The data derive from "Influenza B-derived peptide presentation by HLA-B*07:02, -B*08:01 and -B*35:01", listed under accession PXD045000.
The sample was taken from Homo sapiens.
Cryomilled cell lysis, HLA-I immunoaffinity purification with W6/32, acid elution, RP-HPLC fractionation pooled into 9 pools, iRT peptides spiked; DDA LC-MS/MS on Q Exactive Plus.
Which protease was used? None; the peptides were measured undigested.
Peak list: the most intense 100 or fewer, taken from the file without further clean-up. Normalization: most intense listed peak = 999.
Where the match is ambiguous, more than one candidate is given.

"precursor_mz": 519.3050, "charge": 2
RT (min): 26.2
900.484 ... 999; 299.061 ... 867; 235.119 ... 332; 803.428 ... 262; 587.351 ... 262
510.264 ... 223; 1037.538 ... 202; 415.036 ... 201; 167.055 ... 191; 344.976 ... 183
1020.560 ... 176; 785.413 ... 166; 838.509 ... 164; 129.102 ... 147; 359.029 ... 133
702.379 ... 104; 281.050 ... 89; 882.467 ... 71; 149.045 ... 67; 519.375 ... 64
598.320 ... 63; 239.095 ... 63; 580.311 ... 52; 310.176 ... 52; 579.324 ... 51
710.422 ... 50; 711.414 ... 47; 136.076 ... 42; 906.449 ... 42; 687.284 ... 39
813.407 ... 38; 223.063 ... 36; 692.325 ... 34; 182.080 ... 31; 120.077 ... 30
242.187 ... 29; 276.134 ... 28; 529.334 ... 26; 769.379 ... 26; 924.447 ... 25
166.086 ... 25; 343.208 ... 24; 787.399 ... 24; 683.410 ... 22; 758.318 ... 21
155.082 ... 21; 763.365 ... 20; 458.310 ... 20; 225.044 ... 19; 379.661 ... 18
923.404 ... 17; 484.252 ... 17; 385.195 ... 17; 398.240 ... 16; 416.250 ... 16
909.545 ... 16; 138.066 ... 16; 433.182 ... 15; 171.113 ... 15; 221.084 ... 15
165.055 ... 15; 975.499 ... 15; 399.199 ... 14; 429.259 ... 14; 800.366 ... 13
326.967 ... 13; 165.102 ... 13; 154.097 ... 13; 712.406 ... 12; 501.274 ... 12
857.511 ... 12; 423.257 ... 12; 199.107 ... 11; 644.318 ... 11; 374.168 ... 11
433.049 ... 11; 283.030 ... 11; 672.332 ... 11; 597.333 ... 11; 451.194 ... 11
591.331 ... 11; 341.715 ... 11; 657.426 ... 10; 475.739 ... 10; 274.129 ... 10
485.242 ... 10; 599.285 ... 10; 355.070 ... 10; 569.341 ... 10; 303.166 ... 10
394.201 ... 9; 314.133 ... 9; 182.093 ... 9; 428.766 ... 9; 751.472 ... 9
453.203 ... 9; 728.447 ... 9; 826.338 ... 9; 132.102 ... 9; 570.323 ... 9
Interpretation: QASSKILKY, 0.90
Elemental formula: C47H80N12O14; Monoisotopic mass: 1036.5917 Da; Mass error: +3.6 ppm; Bonds covered: 7 of 8; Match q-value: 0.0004; Order taken from the database: K5-I6
Assigned peaks:
136.076,Y immonium
182.080,y(1)
182.093,b(2)-H2O
310.176,y(2)
374.168,b(4)
423.257,y(3)
428.766,b(8)^2
484.252,b(5)-H2O
485.242,b(5)-NH3
597.333,b(6)-H2O
598.320,b(6)-NH3
710.422,b(7)-H2O
711.414,b(7)-NH3
751.472,y(6)
838.509,y(7)
909.545,y(8)
Probably co-isolated: HPTDERVAL [z=2] - y(1) 132.102, b(2) 235.119, b(4) 451.194, y(4) 458.310, y(5) 587.351, y(6) 702.379, y(7) 803.428, y(8) 900.484, b(8) 906.449